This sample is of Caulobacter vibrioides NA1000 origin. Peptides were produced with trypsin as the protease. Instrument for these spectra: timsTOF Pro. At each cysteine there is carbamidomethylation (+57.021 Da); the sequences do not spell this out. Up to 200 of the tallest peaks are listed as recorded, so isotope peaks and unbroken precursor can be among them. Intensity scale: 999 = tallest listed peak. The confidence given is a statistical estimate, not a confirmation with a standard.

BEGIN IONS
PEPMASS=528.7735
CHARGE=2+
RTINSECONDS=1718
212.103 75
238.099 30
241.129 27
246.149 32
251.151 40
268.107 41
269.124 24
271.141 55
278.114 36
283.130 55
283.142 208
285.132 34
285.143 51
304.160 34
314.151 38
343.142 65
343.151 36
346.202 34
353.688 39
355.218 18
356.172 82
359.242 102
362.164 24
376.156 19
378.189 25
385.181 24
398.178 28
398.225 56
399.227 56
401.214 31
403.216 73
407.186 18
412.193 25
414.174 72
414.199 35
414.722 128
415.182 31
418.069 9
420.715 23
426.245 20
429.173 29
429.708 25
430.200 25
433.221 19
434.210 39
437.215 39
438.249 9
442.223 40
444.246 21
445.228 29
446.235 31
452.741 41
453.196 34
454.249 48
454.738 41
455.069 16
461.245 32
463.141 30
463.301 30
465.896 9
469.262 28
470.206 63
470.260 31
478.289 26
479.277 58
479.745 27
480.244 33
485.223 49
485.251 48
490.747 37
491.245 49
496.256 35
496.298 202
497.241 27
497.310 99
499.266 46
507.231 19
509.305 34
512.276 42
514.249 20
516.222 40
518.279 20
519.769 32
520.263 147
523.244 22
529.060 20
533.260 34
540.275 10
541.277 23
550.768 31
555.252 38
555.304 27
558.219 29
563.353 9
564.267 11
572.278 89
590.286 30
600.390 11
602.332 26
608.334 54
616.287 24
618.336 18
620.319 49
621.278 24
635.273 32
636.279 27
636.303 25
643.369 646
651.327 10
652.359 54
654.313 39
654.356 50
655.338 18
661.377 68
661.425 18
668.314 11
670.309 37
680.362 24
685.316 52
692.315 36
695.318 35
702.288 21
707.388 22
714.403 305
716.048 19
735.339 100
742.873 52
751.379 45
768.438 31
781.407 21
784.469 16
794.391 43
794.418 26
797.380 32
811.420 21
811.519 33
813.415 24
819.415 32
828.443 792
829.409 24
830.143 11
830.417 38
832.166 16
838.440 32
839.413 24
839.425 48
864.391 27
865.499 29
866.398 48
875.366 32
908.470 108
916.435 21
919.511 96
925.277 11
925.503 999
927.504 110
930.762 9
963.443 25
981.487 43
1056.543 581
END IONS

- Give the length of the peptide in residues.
  9 amino acid residues.

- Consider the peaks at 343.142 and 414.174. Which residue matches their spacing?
  The interval measures 71.032 and matches alanine (A), residue mass 71.037.

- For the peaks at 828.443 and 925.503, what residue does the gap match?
  The spacing comes out at 97.060. That corresponds to proline (P), residue mass 97.053.

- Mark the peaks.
  359.242 is y3 +LAR; 496.298 is y4 +H; 643.369 is y5 +F; 714.403 is y6 +A; 828.443 is y7 +N; 414.722 is y7²⁺; 925.503 is y8 +P; 343.142 is b3 +MPN; 414.174 is b4 +A; 478.289 is y4-H2O; 479.277 is y4-NH3; 811.420 is y7-NH3; 908.470 is y8-NH3; 454.738 is y8-NH3²⁺; 519.769 is precursor-H2O²⁺; 520.263 is precursor-NH3²⁺; 1056.543 is precursor; 212.103 is internal PN; 251.151 is internal HL; 285.132 is internal FH; 356.172 is internal AFH

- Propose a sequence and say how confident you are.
  MPNAFHLAR (confidence 0.99)

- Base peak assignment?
  Identity of m/z 925.503: y8 - the last 8 residues (PNAFHLAR), charge 1+.

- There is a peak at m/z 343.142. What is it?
  Ion: b3. m/z: 343.142. Corresponds to the first 3 residues (MPN), charge 1+.

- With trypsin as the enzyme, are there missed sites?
  No site was missed.

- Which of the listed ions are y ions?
  y3, y4, y5, y6, y7 and y8.